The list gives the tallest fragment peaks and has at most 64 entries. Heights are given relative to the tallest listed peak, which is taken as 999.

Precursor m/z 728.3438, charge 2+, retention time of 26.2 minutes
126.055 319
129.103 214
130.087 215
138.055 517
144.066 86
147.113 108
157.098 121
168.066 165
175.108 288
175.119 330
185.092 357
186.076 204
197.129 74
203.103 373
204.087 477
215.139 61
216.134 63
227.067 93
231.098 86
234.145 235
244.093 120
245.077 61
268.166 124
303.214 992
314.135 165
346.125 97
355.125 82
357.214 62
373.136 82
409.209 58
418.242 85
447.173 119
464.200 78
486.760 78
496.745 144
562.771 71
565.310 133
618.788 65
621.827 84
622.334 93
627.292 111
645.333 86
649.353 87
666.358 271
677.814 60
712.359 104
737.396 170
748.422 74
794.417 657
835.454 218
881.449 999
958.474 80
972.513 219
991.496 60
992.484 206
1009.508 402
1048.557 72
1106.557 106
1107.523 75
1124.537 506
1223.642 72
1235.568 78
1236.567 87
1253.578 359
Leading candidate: TTEDQSGATFDKR
How sure: 99%
PTMs: none
Formula: C59H94N18O25
Error: +6.4 ppm
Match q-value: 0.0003
Neutral mass: 1454.673 Da
Residues the ladder does not order: none
Fragment ions: 175.11 = a2 | 175.12 = y1 | 185.09 = b2-18 | 203.10 = b2 | 227.07 = internal-ED-18 | 231.10 = internal-TE | 244.09 = internal-DQ | 245.08 = internal-ED | 303.21 = y2 | 314.14 = b3-18 | 346.13 = internal-TED | 355.13 = internal-EDQ-18 | 373.14 = internal-EDQ | 418.24 = y3 | 447.17 = b4 | 496.75 = y9-17^2+ | 562.77 = y10^2+ | 565.31 = y4 | 627.29 = y11^2+ | 666.36 = y5 | 677.81 = y12^2+ | 737.40 = y6 | 794.42 = y7 | 881.45 = y8 | 991.50 = y9-18 | 992.48 = y9-17 | 1009.51 = y9 | 1124.54 = y10 | 1235.57 = y11-18 | 1236.57 = y11-18 M+1 | 1253.58 = y11

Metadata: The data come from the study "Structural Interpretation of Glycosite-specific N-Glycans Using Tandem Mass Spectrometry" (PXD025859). Protein cleavage by trypsin. Fragmentation by HCD; spectra measured on Orbitrap Fusion Lumos.